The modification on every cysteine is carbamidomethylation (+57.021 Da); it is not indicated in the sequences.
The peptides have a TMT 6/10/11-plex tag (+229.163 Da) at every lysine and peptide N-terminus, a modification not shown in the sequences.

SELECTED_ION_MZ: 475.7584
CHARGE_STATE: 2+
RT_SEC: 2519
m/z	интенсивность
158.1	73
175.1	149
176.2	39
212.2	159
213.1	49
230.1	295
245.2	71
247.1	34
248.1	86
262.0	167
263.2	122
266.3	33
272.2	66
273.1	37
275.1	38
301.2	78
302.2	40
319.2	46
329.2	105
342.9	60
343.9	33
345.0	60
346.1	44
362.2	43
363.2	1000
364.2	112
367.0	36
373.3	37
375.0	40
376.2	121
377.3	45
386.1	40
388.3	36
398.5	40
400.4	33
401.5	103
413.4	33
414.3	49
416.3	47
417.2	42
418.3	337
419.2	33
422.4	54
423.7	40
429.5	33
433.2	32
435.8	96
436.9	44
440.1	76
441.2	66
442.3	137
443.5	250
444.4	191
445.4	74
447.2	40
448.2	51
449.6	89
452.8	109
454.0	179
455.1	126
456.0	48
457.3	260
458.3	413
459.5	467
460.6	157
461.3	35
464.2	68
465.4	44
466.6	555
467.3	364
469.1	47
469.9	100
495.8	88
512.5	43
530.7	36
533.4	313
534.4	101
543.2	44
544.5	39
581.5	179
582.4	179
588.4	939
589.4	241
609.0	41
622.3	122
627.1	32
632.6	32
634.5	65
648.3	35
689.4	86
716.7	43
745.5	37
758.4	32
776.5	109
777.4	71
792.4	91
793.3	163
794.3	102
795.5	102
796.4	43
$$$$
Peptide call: STDVGSR
Posterior probability: 95%
Elemental formula: C35[13C]4H68N11[15N]O15 | Theoretical neutral mass: 949.5032 Da | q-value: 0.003 | Protein match: Centrosomal protein of 170 kDa (CEP170, Q5SW79) | Species: Homo sapiens | Observed mass: 949.502 Da | Order not fixed by the main ion series: S1-V4
Labelled peaks:
  175.1 y1
  262.0 y2
  319.2 y3
  689.4 b5
  776.5 b6
  245.2 y2-NH3
  301.2 y3-H2O
  758.4 b6-H2O
  418.3 y4 or b2
  533.4 y5 or b3
  466.6 precursor-H2O²⁺
  777.4 b6 13C

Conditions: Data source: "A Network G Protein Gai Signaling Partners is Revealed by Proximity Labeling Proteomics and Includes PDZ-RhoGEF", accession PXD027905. The sample is from Homo sapiens. Digestion enzyme: trypsin. Instrument used: Orbitrap Fusion. Fragmentation used: CID. MS2 resolution: low (0.5 m/z tolerance).